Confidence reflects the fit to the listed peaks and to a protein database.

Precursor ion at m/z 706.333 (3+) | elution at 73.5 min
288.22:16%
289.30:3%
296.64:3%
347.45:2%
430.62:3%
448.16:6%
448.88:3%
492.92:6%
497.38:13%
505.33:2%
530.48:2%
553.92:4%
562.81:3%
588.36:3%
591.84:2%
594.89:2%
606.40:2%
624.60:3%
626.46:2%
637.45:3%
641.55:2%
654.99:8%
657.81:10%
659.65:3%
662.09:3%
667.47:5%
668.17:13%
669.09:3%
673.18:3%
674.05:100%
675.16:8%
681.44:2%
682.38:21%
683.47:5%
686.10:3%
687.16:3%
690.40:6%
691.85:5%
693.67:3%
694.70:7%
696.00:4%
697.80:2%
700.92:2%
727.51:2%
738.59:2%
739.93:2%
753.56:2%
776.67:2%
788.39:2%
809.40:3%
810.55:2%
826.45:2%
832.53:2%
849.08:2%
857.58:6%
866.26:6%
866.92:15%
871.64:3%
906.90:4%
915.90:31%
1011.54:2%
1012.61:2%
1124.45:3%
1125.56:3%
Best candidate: (+229.16)-RHS(+79.97)TSDLSDATFSDIR
Posterior probability: 45%
Runners-up: (+229.16)-RHST(+79.97)SDLSDATFSDIR (prob. 35%); (+229.16)-RHSTS(+79.97)DLSDATFSDIR (prob. 20%)
These differ only in where the modification sits.
Source protein: Rho GTPase-activating protein 23 (Arhgap23, Q69ZH9) | Precursor neutral mass: 2115.977 Da
Annotation for the leading candidate:
- precursor-H3PO4^3, 674.05
- b14^2, 915.90
- y2, 288.22
- b6^2 or y9-H2O^2, 497.38
- b6-H3PO4^2, 448.16
- b11-H3PO4^2, 691.85
- y5, 637.45
- y10^2, 562.81
- y10, 1124.45
- b3-H3PO4^2, 296.64
- y7, 809.40
- y9, 1011.54
- b4-H3PO4^2, 347.45
- b10-H3PO4^2, 641.55
- y7 isotope, 810.55

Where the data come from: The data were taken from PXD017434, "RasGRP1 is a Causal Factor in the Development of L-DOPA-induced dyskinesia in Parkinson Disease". The biological source of the sample is Mus musculus. Sample details: material: striatum; treatment: L-DOPA; extract: phosphopeptide enrichment (Fe-NTA). Cleavage enzyme: trypsin. Instrument: Orbitrap Fusion; fragmentation: CID. The fragment scans are low resolution (about ±0.5 m/z).